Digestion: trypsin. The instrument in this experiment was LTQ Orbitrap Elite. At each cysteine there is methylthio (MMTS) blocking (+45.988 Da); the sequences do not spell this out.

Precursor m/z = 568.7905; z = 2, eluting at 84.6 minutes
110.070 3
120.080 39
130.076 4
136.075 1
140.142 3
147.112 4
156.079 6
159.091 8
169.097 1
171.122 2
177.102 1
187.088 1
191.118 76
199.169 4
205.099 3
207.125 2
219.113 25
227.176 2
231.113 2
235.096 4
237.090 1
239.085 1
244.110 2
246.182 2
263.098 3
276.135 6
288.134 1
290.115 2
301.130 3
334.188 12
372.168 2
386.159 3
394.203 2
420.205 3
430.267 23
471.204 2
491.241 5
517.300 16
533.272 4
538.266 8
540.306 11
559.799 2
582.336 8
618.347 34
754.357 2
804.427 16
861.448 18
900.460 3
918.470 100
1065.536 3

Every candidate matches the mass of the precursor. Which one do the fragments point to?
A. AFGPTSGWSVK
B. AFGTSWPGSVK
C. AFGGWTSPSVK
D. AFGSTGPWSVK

C fits best.

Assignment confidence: firm
What each peak is: 918.47 (y_9) | 191.12 (a_2) | 120.08 (F immonium) | 618.35 (y_6) | 219.11 (b_2) | 430.27 (y_4) | 861.45 (y_8) | 517.30 (y_5) | 804.43 (y_7) | 159.09 (W immonium) | 276.14 (b_3) | 147.11 (y_1) | 533.27 (y_10(2+)) | 900.46 (y_9-H2O) | 205.10 (FG internal) | 1065.54 (y_10) | 301.13 (GGW internal) | 244.11 (GW internal) | 246.18 (y_2) | 394.20 (y_7-NH3(2+)) | 177.10 (FG-CO internal) | 288.13 (WT internal)